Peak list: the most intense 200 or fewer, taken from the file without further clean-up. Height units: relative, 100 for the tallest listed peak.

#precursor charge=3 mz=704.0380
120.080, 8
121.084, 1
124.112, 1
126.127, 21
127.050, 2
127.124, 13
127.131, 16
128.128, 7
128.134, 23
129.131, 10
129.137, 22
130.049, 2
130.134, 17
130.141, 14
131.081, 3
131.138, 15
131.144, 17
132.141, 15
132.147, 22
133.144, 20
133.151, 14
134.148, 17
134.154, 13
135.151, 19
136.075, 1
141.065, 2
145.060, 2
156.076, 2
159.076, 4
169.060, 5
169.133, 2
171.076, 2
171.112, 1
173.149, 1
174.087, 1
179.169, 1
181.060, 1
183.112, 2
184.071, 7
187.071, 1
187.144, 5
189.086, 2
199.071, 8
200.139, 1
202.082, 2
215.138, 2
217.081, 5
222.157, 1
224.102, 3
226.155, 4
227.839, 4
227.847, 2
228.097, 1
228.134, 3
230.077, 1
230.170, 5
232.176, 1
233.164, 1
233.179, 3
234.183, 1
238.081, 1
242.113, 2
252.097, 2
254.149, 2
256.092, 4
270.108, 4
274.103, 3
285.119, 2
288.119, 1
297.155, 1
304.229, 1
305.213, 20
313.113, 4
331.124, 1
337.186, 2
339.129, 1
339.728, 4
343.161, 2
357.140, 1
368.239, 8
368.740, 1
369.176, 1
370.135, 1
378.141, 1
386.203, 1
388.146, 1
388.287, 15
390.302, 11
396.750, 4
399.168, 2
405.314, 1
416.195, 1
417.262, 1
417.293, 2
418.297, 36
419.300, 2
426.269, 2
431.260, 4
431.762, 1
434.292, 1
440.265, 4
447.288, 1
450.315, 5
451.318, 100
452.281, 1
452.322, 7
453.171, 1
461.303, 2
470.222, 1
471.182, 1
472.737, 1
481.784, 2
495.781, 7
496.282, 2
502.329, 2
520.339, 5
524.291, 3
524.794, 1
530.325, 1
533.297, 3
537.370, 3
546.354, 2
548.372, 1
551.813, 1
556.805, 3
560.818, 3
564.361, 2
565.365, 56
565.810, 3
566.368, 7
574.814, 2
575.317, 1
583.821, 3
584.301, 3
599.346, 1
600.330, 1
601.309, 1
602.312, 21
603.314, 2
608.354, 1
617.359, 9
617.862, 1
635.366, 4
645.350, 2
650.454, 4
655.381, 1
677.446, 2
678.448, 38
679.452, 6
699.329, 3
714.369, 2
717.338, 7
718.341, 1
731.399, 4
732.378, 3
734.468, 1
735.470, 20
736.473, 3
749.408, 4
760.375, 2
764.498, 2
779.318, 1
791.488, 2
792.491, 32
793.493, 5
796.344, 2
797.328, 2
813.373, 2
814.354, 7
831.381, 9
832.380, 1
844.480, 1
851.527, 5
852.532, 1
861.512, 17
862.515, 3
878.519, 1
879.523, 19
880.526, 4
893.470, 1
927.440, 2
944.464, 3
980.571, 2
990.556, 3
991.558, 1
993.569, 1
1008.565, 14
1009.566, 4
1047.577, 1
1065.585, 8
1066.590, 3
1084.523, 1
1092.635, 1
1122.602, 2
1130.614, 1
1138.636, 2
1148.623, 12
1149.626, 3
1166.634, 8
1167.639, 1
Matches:
  (tmtpro)-IFLGGSEGTLNDC(triox)K(tmtpro), 90%
Modifications: a TMTpro tag on the N-terminus, trioxidation on C13 and a TMTpro tag on K14 | Calculated monoisotopic mass: 2109.0909 Da | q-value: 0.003 | Taxon: Homo sapiens | Precursor neutral mass: 2109.092 Da | Residues the ladder does not order: none
Assignments:
120.080	immonium F
121.084	immonium F isotope
126.127	reporter
127.050	GS-H2O internal
127.124	reporter
127.131	reporter
128.128	reporter
128.134	reporter
129.131	reporter
129.137	reporter
130.134	reporter
130.141	reporter
131.081	GT-CO internal
131.138	reporter
131.144	reporter
132.141	reporter
132.147	reporter
133.144	reporter
133.151	reporter
134.148	reporter
134.154	reporter
135.151	reporter
141.065	GT-H2O internal
145.060	GS internal
159.076	GT internal
169.060	EG-H2O internal
171.112	LG internal
184.071	GGS-H2O internal
187.071	EG internal
187.144	TL-CO internal
189.086	SE-CO internal
199.071	SE-H2O internal
200.139	LN-CO internal
202.082	GGS internal
215.138	TL internal
217.081	SE internal
228.134	LN internal
230.077	ND internal
256.092	GSE-H2O internal
270.108	EGT-H2O internal
274.103	GSE internal
288.119	EGT internal
305.213	tag ion
331.124	GGSE internal
343.161	LND internal
386.203	GTLN internal
390.302	a1
416.195	y4^2+
418.297	b1
419.300	b1 isotope
434.292	y1-NH3
451.318	y1
452.322	y1 isotope
472.737	y5^2+
537.370	a2
565.365	b2
566.368	b2 isotope
584.301	y2-H2O
602.312	y2
603.314	y2 isotope
650.454	a3
678.448	b3
679.452	b3 isotope
699.329	y3-H2O
717.338	y3
718.341	y3 isotope
735.470	b4
736.473	b4 isotope
764.498	a5
792.491	b5
793.493	b5 isotope
813.373	y4-H2O
814.354	y4-NH3
831.381	y4
832.380	y4 isotope
851.527	a6
852.532	a6 isotope
861.512	b6-H2O
862.515	b6-H2O isotope
879.523	b6
880.526	b6 isotope
927.440	y5-NH3
944.464	y5
980.571	a7
990.556	b7-H2O
991.558	b7-H2O isotope
1008.565	b7
1009.566	b7 isotope
1047.577	b8-H2O
1065.585	b8
1066.590	b8 isotope
1084.523	y7-H2O
1138.636	a9
1148.623	b9-H2O
1149.626	b9-H2O isotope
1166.634	b9
1167.639	b9 isotope

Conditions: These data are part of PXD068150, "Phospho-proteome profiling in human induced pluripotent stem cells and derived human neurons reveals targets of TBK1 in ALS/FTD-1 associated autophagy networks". Sample species: Homo sapiens. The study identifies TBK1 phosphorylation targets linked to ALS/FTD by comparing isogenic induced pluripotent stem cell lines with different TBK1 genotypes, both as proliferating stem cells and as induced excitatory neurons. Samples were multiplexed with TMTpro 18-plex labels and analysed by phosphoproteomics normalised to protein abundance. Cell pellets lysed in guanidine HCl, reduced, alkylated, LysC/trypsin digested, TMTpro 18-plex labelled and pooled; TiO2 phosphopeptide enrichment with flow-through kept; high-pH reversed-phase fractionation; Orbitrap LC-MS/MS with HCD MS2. Sample conditions: method: TMTpro 18-plex, Orbitrap HCD MS2. Proteins were proteolysed with trypsin. Ions fragmented via HCD.